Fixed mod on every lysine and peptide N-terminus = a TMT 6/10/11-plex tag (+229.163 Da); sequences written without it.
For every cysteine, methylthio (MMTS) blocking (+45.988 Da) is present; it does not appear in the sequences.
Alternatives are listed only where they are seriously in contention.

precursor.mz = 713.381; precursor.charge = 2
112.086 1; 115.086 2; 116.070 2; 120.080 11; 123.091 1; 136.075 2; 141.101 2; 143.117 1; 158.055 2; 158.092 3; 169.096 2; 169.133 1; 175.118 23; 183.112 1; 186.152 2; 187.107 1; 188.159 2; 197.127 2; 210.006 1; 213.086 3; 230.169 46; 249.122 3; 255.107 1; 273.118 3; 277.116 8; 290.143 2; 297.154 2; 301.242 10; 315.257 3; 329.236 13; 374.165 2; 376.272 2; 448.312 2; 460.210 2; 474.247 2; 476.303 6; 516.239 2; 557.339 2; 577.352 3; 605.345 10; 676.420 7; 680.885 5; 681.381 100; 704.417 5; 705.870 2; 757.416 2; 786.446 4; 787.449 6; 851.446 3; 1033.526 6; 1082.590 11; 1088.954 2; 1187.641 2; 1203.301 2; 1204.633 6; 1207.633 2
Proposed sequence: VFEVM[+15.9949]LATDR
Match confidence: 99%
Modified residues: oxidation on M5 | Chemical formula: C60[13C]4H105N14[15N]O19S | Bonds covered: 7 of 9 | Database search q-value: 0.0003 | Neutral mass: 1424.747 Da
Identified fragments: 112.086 -> immonium R-NH3; 120.080 -> immonium F; 158.092 -> y1-NH3+; 175.118 -> y1+; 230.169 -> cleaved tag; 273.118 -> y2-NH3+; 290.143 -> y2+; 301.242 -> a1+; 329.236 -> b1+; 374.165 -> y3-NH3+; 448.312 -> a2+; 476.303 -> b2+; 577.352 -> a3+; 605.345 -> b3+; 676.420 -> a4+; 681.381 -> precursor-CH4SO++; 704.417 -> b4+; 757.416 -> y7-CH4SO+; 787.449 -> b5-CH4SO+; 851.446 -> b5+; 1033.526 -> y9-CH4SO+; 1187.641 -> b9-CH4SO+

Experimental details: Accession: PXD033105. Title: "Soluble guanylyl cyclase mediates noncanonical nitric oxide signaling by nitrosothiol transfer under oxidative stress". Species listed for the study: Mus musculus and Rattus norvegicus. Protease for the digest: trypsin. The instrument used was Q Exactive HF.